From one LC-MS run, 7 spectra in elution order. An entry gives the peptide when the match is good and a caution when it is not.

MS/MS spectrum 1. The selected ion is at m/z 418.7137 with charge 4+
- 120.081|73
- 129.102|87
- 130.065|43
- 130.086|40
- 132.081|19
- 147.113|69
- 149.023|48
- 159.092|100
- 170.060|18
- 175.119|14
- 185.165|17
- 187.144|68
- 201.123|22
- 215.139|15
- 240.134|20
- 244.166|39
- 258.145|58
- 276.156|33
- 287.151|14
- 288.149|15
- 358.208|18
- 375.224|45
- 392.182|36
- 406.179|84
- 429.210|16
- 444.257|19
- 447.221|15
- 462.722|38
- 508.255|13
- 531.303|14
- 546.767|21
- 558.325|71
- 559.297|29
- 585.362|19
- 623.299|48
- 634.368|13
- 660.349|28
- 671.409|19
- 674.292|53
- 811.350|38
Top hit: RMEQEHLVSWVEK with an M+1 precursor
ID confidence: confident
Elemental formula: C73H115N21O22S | Theoretical neutral mass: 1669.8246 Da | Cleavages seen: 7 of 12 | Measured neutral mass: 1670.826 Da (M+1 peak)
Assigned peaks: 129.102: y_1-H2O | 130.086: y_1-NH3 | 147.113: y_1 | 159.092: Imm-W | 258.145: y_2-H2O | 276.156: y_2 | 288.149: b_2 | 375.224: y_3 | 406.179: b_6^2 | 462.722: b_7^2 | 508.255: internal-QEHL | 546.767: b_9-H2O^2 | 674.292: b_5 | 811.350: b_6

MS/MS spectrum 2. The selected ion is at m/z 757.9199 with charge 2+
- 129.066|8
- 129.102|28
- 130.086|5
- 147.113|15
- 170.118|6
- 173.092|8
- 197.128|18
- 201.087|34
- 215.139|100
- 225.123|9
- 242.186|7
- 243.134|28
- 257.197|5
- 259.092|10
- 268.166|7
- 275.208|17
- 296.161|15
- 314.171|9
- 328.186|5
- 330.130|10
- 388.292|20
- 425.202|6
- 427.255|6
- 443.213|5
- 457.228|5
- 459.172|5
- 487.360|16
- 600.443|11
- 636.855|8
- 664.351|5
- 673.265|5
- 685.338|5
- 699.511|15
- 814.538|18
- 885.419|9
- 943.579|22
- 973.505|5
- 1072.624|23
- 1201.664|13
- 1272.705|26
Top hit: EIAEEEDVLVLKK
ID confidence: confident
Elemental formula: C67H115N15O24 | Theoretical neutral mass: 1513.8239 Da | Cleavages seen: 11 of 12 | Measured neutral mass: 1513.825 Da
Assigned peaks: 129.102: y_1-H2O | 130.086: y_1-NH3 | 147.113: y_1 | 173.092: internal-AE-CO | 201.087: internal-AE | 215.139: a_2 | 225.123: b_2-H2O | 242.186: internal-LK | 243.134: b_2 | 257.197: y_2-H2O | 259.092: internal-EE | 275.208: y_2 | 296.161: b_3-H2O | 314.171: b_3 | 328.186: internal-DVL | 330.130: internal-AEE | 388.292: y_3 | 425.202: b_4-H2O | 427.255: internal-DVLV | 443.213: b_4 | 457.228: internal-EDVL | 459.172: internal-AEEE | 487.360: y_4 | 600.443: y_5 | 636.855: y_11^2 | 699.511: y_6 | 814.538: y_7 | 943.579: y_8 | 1072.624: y_9 | 1201.664: y_10 | 1272.705: y_11

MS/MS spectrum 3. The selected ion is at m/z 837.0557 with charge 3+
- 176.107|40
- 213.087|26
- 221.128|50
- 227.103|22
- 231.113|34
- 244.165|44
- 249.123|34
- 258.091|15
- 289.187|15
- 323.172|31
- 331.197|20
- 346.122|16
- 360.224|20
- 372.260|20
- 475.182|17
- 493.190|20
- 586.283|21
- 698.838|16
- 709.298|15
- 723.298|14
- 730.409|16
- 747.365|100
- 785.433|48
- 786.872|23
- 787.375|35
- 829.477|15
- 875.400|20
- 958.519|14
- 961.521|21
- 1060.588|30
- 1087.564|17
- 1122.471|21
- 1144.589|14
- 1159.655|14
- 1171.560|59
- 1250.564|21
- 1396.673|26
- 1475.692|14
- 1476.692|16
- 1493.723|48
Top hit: TGEVYC[+57.0215]KVPDSGEEEVEAAVAAAK
ID confidence: fairly confident
Elemental formula: C106H169N27O41S | Theoretical neutral mass: 2508.1690 Da | Cleavages seen: 8 of 23 | Measured neutral mass: 2508.145 Da
Assigned peaks: 289.187: y_3 | 360.224: y_4 | 730.409: y_8 | 786.872: y_16^2 | 787.375: y_16^2 M+1 | 829.477: y_9 | 958.519: y_10 | 1087.564: y_11 | 1475.692: y_15 | 1476.692: y_15 M+1

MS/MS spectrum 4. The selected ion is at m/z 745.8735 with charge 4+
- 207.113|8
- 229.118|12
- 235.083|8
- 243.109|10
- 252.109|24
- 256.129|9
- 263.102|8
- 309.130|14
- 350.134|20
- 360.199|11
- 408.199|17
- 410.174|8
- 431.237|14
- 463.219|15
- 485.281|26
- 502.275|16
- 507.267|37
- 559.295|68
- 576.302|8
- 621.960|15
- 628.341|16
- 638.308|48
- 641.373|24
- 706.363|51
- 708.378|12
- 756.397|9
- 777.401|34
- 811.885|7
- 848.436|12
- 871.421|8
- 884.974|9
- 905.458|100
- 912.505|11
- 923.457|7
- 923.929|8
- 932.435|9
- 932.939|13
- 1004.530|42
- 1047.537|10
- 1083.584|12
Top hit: NHGVVMPDANKEN[+0.9840]TINQLVGAAFGAAGQR
ID confidence: doubtful
Close rivals: NHGVVMPDANKENTIN[+0.9840]QLVGAAFGAAGQR, doubtful; NHGVVMPDAN[+0.9840]KENTINQLVGAAFGAAGQR, doubtful; NHGVVMPDAN[+0.9840]KENTLNQLVGAAFGAAGQR, doubtful
Measured neutral mass: 2979.465 Da
Assigned peaks for the first candidate: 235.083: b_2-NH3 | 243.109: internal-NQ | 252.109: b_2 | 309.130: b_3 | 360.199: y_3 | 408.199: b_4 | 431.237: y_4 | 502.275: y_5 | 507.267: b_5 | 559.295: y_6 | 621.960: b_17^3 | 638.308: b_6 | 706.363: y_7 | 777.401: y_8 | 848.436: y_9 | 905.458: y_10 | 923.929: b_17-NH3^2 | 932.435: b_17^2 | 932.939: b_17^2 M+1 | 1004.530: y_11

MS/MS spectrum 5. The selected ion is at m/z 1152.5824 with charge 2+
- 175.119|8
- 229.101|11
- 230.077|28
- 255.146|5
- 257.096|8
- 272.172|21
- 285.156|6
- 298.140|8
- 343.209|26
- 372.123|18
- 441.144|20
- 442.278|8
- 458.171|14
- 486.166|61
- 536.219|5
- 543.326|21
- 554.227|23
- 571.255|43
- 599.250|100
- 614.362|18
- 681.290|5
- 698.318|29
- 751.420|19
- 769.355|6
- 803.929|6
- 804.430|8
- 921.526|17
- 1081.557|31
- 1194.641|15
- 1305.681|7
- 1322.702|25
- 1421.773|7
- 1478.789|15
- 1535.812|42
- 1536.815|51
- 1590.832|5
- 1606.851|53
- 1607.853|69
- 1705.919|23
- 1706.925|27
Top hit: C[+39.9949]LDNIVAGGVQIC[+57.0215]GLHATVAPR
ID confidence: leaning
Measured neutral mass: 2303.150 Da
Assigned peaks: 175.119: y_1 | 229.101: a_2 | 230.077: internal-DN | 255.146: y_2-NH3 | 257.096: b_2 | 272.172: y_2 | 285.156: internal-GVQ | 343.209: y_3 | 372.123: b_3 | 442.278: y_4 | 458.171: a_4 | 486.166: b_4 | 543.326: y_5 | 571.255: a_5 | 599.250: b_5 | 614.362: y_6 | 681.290: b_6-NH3 | 698.318: b_6 | 751.420: y_7 | 769.355: b_7 | 803.929: y_16^2 | 804.430: y_16^2 M+1 | 921.526: y_9 | 1081.557: y_10 | 1194.641: y_11 | 1305.681: y_12-NH3 | 1322.702: y_12 | 1421.773: y_13 | 1478.789: y_14 | 1535.812: y_15 | 1536.815: y_15 M+1 | 1606.851: y_16 | 1607.853: y_16 M+1 | 1705.919: y_17 | 1706.925: y_17 M+1

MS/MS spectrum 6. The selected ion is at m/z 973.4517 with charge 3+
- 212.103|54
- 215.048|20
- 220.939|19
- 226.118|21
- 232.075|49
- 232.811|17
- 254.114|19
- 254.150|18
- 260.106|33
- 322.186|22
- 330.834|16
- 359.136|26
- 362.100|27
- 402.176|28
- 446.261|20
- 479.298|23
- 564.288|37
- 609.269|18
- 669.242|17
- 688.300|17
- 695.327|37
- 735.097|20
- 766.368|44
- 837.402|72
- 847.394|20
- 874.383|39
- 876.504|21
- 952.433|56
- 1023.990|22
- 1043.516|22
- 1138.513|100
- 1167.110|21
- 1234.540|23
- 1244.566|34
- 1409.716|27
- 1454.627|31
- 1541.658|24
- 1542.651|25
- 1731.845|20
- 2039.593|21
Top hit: TYHATNWVSTTLSGMQWDAAMNAGFR with an M+2 precursor
ID confidence: fairly confident
Elemental formula: C128H186N36O39S2 | Theoretical neutral mass: 2915.3119 Da | Cleavages seen: 12 of 25 | Measured neutral mass: 2917.333 Da (M+2 peak)
Assigned peaks: 260.106: internal-MQ | 322.186: y_2 | 402.176: b_3 | 564.288: y_5 | 688.300: b_6 | 695.327: y_6 | 766.368: y_7 | 837.402: y_8 | 874.383: b_7 | 952.433: y_9 | 1138.513: y_10 | 1244.566: b_11-H2O | 1454.627: y_13 | 1541.658: y_14 | 1542.651: y_14 M+1

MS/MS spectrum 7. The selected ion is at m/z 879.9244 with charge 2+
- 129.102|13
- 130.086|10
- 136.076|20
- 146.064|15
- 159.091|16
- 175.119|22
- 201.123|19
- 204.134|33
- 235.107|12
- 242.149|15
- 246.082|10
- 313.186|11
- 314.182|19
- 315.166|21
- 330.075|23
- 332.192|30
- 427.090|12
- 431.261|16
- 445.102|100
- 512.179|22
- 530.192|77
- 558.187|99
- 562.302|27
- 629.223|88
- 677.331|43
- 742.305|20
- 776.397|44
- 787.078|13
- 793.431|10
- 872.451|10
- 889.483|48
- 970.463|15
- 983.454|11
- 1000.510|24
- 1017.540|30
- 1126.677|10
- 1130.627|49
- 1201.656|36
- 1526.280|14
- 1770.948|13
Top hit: C[+39.9949]GEDIALQIVDMVQGK
ID confidence: leaning
Measured neutral mass: 1757.834 Da
Assigned peaks: 129.102: y_1-H2O | 130.086: y_1-NH3 | 204.134: y_2 | 242.149: internal-LQ | 313.186: internal-ALQ | 314.182: y_3-H2O | 315.166: y_3-NH3 | 330.075: b_3 | 332.192: y_3 | 427.090: b_4-H2O | 431.261: y_4 | 445.102: b_4 | 530.192: a_5 | 558.187: b_5 | 562.302: y_5 | 629.223: b_6 | 677.331: y_6 | 742.305: b_7 | 776.397: y_7 | 872.451: y_8-NH3 | 889.483: y_8 | 983.454: b_9 | 1000.510: y_9-NH3 | 1017.540: y_9 | 1130.627: y_10 | 1201.656: y_11

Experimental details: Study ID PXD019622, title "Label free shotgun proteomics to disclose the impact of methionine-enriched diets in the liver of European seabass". Species of origin: Dicentrarchus labrax. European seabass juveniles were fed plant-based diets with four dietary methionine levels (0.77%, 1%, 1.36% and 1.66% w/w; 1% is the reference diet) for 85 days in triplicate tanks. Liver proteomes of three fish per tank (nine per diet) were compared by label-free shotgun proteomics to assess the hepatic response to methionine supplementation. Digestion: trypsin. Recorded on Q Exactive.